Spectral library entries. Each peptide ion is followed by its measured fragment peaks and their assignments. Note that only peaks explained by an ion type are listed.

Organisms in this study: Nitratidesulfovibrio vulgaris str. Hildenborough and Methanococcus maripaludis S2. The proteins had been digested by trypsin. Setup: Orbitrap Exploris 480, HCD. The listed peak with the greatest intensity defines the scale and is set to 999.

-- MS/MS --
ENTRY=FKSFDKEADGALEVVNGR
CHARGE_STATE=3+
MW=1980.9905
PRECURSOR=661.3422
M/Z          INTENSITY    label
======================================
120.0813     213          Imm-F
175.1201     52           y1
232.1405     52           y2
243.1351     99           int LE
244.1314     60           int DK
276.1720     228          b2
346.1850     230          y3
445.2541     542          y4
534.7579     53           b9²⁺
544.3227     746          y5
589.7793     69           b11-H2O²⁺
598.7850     210          b11²⁺
625.3013     73           b5
646.3206     56           b12-H2O²⁺
655.3394     196          p-H2O³⁺
673.3656     999          y6
679.3578     90           y13²⁺
719.8488     122          b13²⁺
736.8753     72           y14²⁺
786.4506     404          y7
810.4086     50           y15²⁺
844.9206     73           y16-H2O²⁺
853.9256     459          y16²⁺
857.4881     73           y8
914.5093     240          y9
953.4698     53           b8
1029.5377    142          y10
1068.5032    52           b9
1100.5762    154          y11
1196.5660    212          b11
1229.6227    103          y12
1309.6451    49           b12
Probability: 99%

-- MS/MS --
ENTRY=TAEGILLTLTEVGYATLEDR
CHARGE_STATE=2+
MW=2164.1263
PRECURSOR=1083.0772
M/Z          INTENSITY    label
======================================
173.0928     151          b2
175.1197     230          y1
284.1978     81           int GIL
290.1471     126          y2
302.1372     90           b3
341.1478     97           b4-H2O
359.1573     383          b4
371.1953     94           int AEGI
419.1909     115          y3
444.2477     357          a5
454.2318     283          b5-H2O
472.2422     423          b5
532.2728     97           y4
557.3316     153          a6
567.3168     370          b6-H2O
585.3269     384          b6
633.3227     170          y5
680.4000     192          b7-H2O
698.4129     174          b7
704.3580     216          y6
781.4490     276          b8-H2O
799.4590     119          b8
867.4194     194          y7
894.5333     122          b9-H2O
924.4462     890          y8
1023.5150    534          y9
1152.5565    445          y10
1253.6058    999          y11
1366.6917    541          y12
1467.7412    967          y13
1580.8259    442          y14
1693.9200    305          y15
Probability: 99%

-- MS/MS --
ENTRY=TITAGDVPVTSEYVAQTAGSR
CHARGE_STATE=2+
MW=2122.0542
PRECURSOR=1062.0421
M/Z          INTENSITY    label
======================================
173.0927     27           int TA
187.1447     68           a2
215.1397     66           b2
298.1776     47           b3-H2O
316.1884     55           b3
319.1731     27           y3
345.1418     168          int TAGD
369.2163     50           b4-H2O
390.2108     29           y4
491.2589     50           y5
541.2637     94           y10²⁺
559.2743     159          b6
619.3187     40           y6
630.3474     52           a7
640.3325     140          b7-H2O
658.3436     82           b7
690.3557     103          y7
733.3699     84           y14²⁺
789.4250     47           y8
952.4886     67           y9
1081.5283    40           y10
1168.5624    92           y11
1269.6115    135          y12
1368.6797    38           y13
1465.7341    999          y14
1564.8030    51           y15
1736.8547    42           y17
Probability: 99%

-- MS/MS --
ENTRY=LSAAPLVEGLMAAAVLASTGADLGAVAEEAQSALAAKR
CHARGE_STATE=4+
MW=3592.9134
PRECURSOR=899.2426
M/Z          INTENSITY    label
======================================
175.1196     127          y1
201.1243     121          b2
254.1511     405          b3-H2O
272.1615     238          b3
315.2039     154          a4
343.1993     443          b4
445.2915     113          y4
652.4070     166          b7
716.4496     133          y7
736.3983     222          y15²⁺
792.9423     193          y16²⁺
844.5075     119          y8
850.4575     172          y17²⁺
885.9764     203          y18²⁺
914.4865     906          y19²⁺
951.5527     171          b10
965.0099     471          y20²⁺
1008.5276    999          y21²⁺
1044.0494    955          y22²⁺
1082.5905    173          b11
1100.5945    544          y23²⁺
1150.1250    161          y24²⁺
1153.6345    106          b12
1173.6270    222          y11
1244.6642    462          y12
1295.7076    255          b14
1343.7328    197          y13
1471.7986    185          y15
Probability: 99%